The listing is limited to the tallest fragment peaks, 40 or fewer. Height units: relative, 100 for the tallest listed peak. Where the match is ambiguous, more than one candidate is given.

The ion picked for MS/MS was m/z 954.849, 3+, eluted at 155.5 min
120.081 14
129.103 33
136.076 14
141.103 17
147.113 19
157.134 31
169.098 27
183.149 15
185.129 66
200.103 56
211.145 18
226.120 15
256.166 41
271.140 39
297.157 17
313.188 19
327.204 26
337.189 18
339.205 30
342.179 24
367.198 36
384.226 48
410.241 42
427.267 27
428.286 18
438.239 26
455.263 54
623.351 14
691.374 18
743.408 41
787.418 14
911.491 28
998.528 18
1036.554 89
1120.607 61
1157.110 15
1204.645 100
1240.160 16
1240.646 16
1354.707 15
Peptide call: ALAQAPAPAPGPAQGPLPMKSPAPGNVAASK, probability 90%
Theoretical neutral mass: 2861.5222 Da
Explained intensity: 84%
Organism: Homo sapiens
Order not fixed by the main ion series: A1-L2, P6-A7, P8-A9, P10-L17, P18-K20, P22-A23, P24-S30
Matched peaks: y(1)+ +K at 147.113, y(8)+ at 743.408, y(10)+ +PA at 911.491, y(11)+ +S at 998.528, y(14)+ +PMK at 1354.707, y(22)++ at 1036.554, y(24)++ +PA at 1120.607, y(26)++ +PA at 1204.645, y(27)++ +A at 1240.160, b(2)+ +AL at 185.129, b(3)+ +A at 256.166, b(4)+ +Q at 384.226, b(5)+ +A at 455.263, b(7)+ +PA at 623.351, y(1)-H2O+ at 129.103, y(13)-NH3+ at 1240.646, b(4)-NH3+ at 367.198, b(5)-NH3+ at 438.239, a(2)+ at 157.134, a(5)+ at 427.267, int(AP-CO) at 141.103, int(AP) at 169.098, int(PL-CO) at 183.149, int(AQ) at 200.103, int(PL) at 211.145, int(APG) at 226.120, int(AQA) at 271.140, int(QAP) at 297.157, int(LAQ) at 313.188, int(APAP) at 337.189, int(GNVA) at 342.179

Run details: Sample from Homo sapiens. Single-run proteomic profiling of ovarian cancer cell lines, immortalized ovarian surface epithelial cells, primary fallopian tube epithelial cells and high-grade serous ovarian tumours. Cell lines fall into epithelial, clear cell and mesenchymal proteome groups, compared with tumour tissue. Sample details: material: cell line; strain: PEO1. Digestion was done with trypsin. Peptide fragmentation: HCD.